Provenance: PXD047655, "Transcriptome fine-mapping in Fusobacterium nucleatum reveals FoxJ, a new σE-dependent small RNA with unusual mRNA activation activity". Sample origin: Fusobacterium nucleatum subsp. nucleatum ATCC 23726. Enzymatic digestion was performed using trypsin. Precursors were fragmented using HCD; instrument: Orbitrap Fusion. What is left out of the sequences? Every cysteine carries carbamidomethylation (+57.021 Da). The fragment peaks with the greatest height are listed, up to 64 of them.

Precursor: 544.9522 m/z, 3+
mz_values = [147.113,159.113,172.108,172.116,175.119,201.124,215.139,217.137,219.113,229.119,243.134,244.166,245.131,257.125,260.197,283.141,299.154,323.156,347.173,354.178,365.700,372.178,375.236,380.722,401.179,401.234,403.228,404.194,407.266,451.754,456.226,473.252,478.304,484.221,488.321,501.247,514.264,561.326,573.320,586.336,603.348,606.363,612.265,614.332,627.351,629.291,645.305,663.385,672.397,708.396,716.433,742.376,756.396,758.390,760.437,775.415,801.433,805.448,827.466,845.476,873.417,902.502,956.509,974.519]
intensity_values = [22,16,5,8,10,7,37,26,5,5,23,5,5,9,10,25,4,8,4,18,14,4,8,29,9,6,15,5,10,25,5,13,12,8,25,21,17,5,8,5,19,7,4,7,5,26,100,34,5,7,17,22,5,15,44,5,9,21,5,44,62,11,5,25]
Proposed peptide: MIREDIDPGQAFIK - 99%
Molecular formula: C72H117N19O22S; Share of listed intensity explained: 52%; Bonds covered: 11 of 13; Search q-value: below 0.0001; Source protein: Glutaconate CoA-transferase subunit B (gctB, D5RC24); Species: Fusobacterium nucleatum
Assignments: 147.113 (y_1+), 201.124 (b_3++), 217.137 (a_2+), 219.113 (internal AF), 229.119 (internal DI), 245.131 (b_2+), 257.125 (internal GQA), 260.197 (y_2+), 283.141 (internal PGQ), 323.156 (b_5++), 347.173 (internal QAF), 354.178 (internal PGQA), 380.722 (y_7++), 401.179 (internal RED), 401.234 (b_3+), 404.194 (internal GQAF), 407.266 (y_3+), 478.304 (y_4+), 501.247 (internal PGQAF), 514.264 (internal IRED), 606.363 (y_5+), 614.332 (internal PGQAFI), 645.305 (b_5+), 663.385 (y_6+), 758.390 (b_6+), 760.437 (y_7+), 873.417 (b_7+)
Apparently also in the isolation window: IEELDLTVR (2+, m/z 544.30): 175.119 (y_1+), 243.134 (b_2+), 372.178 (b_3+), 375.236 (y_3+), 488.321 (y_4+), 603.348 (y_5+), 716.433 (y_6+), 845.476 (y_7+), 974.519 (y_8+)